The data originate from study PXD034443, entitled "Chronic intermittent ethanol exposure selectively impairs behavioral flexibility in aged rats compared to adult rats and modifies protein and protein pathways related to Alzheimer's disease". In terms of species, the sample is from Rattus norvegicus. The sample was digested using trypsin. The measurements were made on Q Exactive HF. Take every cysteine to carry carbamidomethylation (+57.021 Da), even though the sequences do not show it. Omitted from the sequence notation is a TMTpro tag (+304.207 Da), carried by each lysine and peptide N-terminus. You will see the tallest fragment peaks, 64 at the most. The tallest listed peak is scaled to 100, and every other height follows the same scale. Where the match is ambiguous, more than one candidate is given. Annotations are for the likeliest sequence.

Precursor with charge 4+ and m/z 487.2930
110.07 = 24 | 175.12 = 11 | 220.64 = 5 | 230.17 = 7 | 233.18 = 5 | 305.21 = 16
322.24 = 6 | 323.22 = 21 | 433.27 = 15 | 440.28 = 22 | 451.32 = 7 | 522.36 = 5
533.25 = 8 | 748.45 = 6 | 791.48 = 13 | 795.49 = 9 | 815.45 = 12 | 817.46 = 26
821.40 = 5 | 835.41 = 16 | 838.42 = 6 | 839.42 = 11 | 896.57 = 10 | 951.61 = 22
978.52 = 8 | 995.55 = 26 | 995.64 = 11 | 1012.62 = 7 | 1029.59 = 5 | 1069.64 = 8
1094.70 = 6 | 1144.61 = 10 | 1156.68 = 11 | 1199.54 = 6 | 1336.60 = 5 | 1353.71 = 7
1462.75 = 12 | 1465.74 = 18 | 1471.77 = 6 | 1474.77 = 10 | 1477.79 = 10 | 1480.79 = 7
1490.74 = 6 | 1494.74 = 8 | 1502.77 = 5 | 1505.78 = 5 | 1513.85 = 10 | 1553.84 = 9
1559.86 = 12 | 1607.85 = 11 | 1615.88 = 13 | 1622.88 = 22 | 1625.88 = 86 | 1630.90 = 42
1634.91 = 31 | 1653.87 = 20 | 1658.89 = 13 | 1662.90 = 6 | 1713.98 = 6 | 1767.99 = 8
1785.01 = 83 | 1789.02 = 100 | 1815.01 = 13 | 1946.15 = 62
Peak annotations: none
Putative peptide: no reliable match
Measured neutral mass: 1945.143 Da